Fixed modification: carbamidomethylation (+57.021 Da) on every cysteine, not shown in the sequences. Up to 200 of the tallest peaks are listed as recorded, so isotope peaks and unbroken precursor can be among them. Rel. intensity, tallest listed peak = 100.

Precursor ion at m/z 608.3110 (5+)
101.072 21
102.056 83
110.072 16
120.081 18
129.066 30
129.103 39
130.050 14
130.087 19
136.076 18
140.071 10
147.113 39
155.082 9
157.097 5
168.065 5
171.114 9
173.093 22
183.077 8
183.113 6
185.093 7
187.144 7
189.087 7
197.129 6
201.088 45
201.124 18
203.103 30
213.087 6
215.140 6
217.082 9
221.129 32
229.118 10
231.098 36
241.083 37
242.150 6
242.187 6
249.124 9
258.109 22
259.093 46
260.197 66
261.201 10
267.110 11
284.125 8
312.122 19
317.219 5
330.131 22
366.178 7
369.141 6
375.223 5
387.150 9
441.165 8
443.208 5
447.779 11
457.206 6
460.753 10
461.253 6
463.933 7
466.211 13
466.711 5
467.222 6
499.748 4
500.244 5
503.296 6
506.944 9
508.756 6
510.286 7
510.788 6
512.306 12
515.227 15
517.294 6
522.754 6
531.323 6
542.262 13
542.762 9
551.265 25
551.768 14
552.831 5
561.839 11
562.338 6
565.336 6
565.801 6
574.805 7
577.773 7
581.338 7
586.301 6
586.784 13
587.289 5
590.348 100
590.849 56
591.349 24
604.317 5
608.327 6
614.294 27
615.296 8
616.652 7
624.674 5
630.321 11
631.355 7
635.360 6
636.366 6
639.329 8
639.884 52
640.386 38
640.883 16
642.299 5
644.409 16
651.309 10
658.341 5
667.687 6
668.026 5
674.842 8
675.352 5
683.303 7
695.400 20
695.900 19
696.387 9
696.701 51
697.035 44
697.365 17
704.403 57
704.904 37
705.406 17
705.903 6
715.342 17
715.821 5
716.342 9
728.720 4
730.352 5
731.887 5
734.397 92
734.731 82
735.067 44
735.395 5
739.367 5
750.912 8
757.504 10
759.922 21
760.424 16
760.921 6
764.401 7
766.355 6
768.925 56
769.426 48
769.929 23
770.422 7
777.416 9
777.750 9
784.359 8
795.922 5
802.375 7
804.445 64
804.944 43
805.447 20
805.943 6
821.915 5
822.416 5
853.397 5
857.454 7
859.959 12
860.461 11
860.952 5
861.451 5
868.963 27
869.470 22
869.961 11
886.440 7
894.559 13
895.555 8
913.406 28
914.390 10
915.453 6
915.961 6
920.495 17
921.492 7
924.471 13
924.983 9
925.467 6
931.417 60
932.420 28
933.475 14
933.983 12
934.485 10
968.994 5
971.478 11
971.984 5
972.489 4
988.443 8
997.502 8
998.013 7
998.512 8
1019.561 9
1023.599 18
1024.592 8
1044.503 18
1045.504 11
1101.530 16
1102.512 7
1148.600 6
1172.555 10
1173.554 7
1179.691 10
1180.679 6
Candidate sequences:
1) TFEHVTSEIGAEEAEEVGVEHLLRDIK (0.99)
Molecular formula: C132H209N35O47
Calculated monoisotopic mass: 3036.5040 Da
Precursor error: +4.8 ppm
Bonds covered: 24 of 26
Protein: 26S proteasome non-ATPase regulatory subunit 7 (PSMD7, P51665)
Residues: 154-180
Organism: Homo sapiens
Observed mass: 3036.519 Da
Fragment annotation: 590.35 y10(2+), 102.06 imm E, 260.20 y2, 804.45 y14(2+), 931.42 b8, 704.40 y12(2+), 590.85 y10(2+) M+1, 768.93 y13(2+), 639.88 y11(2+), 769.43 y13(2+) M+1, 259.09 internal-EE, 201.09 internal-AE, 804.94 y14(2+) M+1, 147.11 y1, 129.10 y1-H2O, 640.39 y11(2+) M+1, 241.08 internal-EE-H2O, 704.90 y12(2+) M+1, 231.10 internal-EE-CO, 221.13 a2, 129.07 internal-GA, 913.41 b8-H2O, 932.42 b8 M+1, 868.96 y15(2+), 614.29 b5, 551.27 b10(2+), 591.35 y10(2+) M+2, 769.93 y13(2+) M+2, 258.11 internal-GAE, 330.13 internal-AEE, 869.47 y15(2+) M+1, 173.09 internal-AE-CO, 759.92 y13-H2O(2+), 101.07 internal-GA-CO, 695.40 y12-H2O(2+), 805.45 y14(2+) M+2, 130.09 y1-NH3, 695.90 y12-H2O(2+) M+1, 312.12 internal-AEE-H2O, 1023.60 y8, 1044.50 b9, 120.08 imm F, 201.12 internal-VT, 715.34 b6, 705.41 y12(2+) M+2, 1101.53 b10, 760.42 y13-H2O(2+) M+1, 640.88 y11(2+) M+2, 110.07 imm H, 644.41 y5, 515.23 b4, 551.77 b10(2+) M+1, 933.48 y16(2+), 924.47 y16-H2O(2+), 586.78 b11(2+), 542.26 b10-H2O(2+), 466.21 b8(2+), 894.56 y7, 859.96 y15-H2O(2+), 512.31 y8(2+), 933.98 y16(2+) M+1, 561.84 y9(2+), 447.78 y7(2+), 860.46 y15-H2O(2+) M+1, 1045.50 b9 M+1, 267.11 internal-EH, 757.50 y6, 651.31 b12(2+), 934.49 y16(2+) M+2, 261.20 y2 M+1, 1172.56 b11, 1179.69 y10, 229.12 internal-EV, 542.76 b10-H2O(2+) M+1, 217.08 internal-SE, 387.15 internal-GAEE, 716.34 b6 M+1, 249.12 b2, 171.11 internal-IG, 895.56 y7 M+1, 183.08 internal-AE-H2O, 784.36 b7-H2O, 615.30 b5 M+1, 189.09 internal-TS, 581.34 y10-H2O(2+), 802.38 b7, 366.18 internal-EHV, 1173.55 b11 M+1, 577.77 b11-H2O(2+), 457.21 b8-H2O(2+), 183.11 internal-VT-H2O, 522.75 b9(2+), 503.30 y8-H2O(2+), 586.30 a5, 531.32 y4, 242.19 y2-H2O, 760.92 y13-H2O(2+) M+2, 805.94 y14(2+) M+3, 705.90 y12(2+) M+3, 242.15 internal-IGA, 562.34 y9(2+) M+1, 795.92 y14-NH3(2+), 466.71 b8(2+) M+1, 642.30 b12-H2O(2+), 715.82 b13(2+), 587.29 b11(2+) M+1, 552.83 y9-H2O(2+), 157.10 internal-VG, 968.99 y17(2+), 375.22 y3

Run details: This sample is of Homo sapiens origin. Sample details: method: Q Exactive, LC-MS/MS. Proteins were subjected to digestion with trypsin. The fragmentation method was HCD.